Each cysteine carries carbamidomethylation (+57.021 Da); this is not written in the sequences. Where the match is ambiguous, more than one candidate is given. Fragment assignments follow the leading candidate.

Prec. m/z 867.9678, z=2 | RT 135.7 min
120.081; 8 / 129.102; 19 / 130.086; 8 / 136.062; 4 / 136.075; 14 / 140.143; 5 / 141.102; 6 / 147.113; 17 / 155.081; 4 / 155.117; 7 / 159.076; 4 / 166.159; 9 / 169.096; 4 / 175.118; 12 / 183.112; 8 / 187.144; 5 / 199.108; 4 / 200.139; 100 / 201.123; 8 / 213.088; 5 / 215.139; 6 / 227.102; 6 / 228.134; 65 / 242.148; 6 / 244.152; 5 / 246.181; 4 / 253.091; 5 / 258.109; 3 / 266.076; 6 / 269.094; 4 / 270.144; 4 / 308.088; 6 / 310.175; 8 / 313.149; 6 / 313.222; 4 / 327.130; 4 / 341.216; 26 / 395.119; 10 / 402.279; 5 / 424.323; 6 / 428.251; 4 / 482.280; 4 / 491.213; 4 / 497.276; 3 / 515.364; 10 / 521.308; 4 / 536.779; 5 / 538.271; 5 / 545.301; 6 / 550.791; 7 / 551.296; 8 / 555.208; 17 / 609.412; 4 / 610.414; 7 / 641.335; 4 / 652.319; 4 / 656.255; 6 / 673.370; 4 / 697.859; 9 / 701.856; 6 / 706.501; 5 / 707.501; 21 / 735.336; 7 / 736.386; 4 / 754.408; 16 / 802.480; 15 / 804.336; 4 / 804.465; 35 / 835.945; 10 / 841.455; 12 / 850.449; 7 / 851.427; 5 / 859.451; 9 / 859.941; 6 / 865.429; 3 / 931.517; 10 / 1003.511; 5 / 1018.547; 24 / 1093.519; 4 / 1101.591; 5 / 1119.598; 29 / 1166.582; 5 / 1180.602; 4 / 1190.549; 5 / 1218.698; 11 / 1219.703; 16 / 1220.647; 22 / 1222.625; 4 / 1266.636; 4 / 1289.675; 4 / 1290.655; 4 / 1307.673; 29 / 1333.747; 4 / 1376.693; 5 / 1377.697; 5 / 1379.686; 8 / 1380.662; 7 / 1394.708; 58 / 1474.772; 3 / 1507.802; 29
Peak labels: 147.113 -> y1 +K | 246.181 -> y2 +V | 402.279 -> y3 +R | 515.364 -> y4 +L | 802.480 -> y7 +TGE | 931.517 -> y8 +E | 1018.547 -> y9 +S | 1119.598 -> y10 +T | 1220.647 -> y11 +T | 1307.673 -> y12 +S | 1394.708 -> y13 +S | 697.859 -> y13^2+ | 1507.802 -> y14 +L | 754.408 -> y14^2+ | 228.134 -> b2 +NI | 341.216 -> b3 +L | 428.251 -> b4 +S | 129.102 -> y1-18 | 130.086 -> y1-17 | 1101.591 -> y10-18 | 551.296 -> y10-18^2+ | 1289.675 -> y12-18 | 1290.655 -> y12-17 | 1376.693 -> y13-18 | 1377.697 -> y13-17 | 497.276 -> b5-18 | 200.139 -> a2 | 313.222 -> a3 | 859.451 -> parent-17^2+ | 159.076 -> internal-TG | 183.112 -> internal-LS-18 | 201.123 -> internal-LS
Putative peptide: NILSSTTSETGELRVK
P(correct): 99%
Next best: none close
PTMs: none | Formula: C72H127N21O28 | Monoisotopic mass: 1733.9159 Da | Precursor error: +2.9 ppm | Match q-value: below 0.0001 | Protein's organism: Danio rerio

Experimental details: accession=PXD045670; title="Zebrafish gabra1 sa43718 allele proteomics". Organism(s): Danio rerio. Sample conditions: material: whole brain homogenate. Digested with trypsin. Data were collected on Q Exactive.